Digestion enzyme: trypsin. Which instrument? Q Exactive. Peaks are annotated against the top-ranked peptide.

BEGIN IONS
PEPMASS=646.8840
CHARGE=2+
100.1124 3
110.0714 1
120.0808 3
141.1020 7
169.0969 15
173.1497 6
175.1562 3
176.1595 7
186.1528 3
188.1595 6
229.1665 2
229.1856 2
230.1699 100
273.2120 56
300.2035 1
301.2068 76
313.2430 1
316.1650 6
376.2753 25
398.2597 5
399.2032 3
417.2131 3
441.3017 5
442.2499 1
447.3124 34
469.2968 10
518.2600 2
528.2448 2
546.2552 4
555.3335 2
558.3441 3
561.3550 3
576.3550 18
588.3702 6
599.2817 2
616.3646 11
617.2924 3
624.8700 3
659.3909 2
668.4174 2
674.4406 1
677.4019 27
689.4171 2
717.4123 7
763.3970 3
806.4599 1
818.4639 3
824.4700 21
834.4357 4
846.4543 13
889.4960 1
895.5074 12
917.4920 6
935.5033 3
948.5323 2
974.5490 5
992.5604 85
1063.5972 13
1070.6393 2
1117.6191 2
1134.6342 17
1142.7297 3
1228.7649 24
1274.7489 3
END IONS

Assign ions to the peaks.
376.2753 y1 +K[TMT6plex]; 447.3124 y2 +A; 576.3550 y3 +E; 677.4019 y4 +T; 824.4700 y5 +F; 895.5074 y6 +A; 992.5604 y7 +P; 301.2068 b1 +[TMT6plex]-A; 398.2597 b2 +P; 469.2968 b3 +A; 616.3646 b4 +F; 717.4123 b5 +T; 846.4543 b6 +E; 917.4920 b7 +A; 558.3441 y3-H2O; 659.3909 y4-H2O; 806.4599 y5-H2O; 974.5490 y7-H2O; 273.2120 a1; 441.3017 a3; 588.3702 a4; 689.4171 a5; 818.4639 a6; 889.4960 a7; 141.1020 internal PA-CO; 169.0969 internal PA; 316.1650 internal PAF; 417.2131 internal PAFT; 546.2552 internal PAFTE; 617.2924 internal PAFTEA; 120.0808 imm. F; 230.1699 tag ion

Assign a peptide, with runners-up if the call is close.
[TMT6plex]-APAFTEAK[TMT6plex]
Confidence: 0.99

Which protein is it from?
Penicillin binding protein 2 (pbp2, A0A6F8Z5L1), residues 61 to 68 (not unique: other genes encoding it, 13).

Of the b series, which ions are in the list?
b1, b2, b3, b4, b5, b6 and b7.

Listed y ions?
y1, y2, y3, y4, y5, y6 and y7.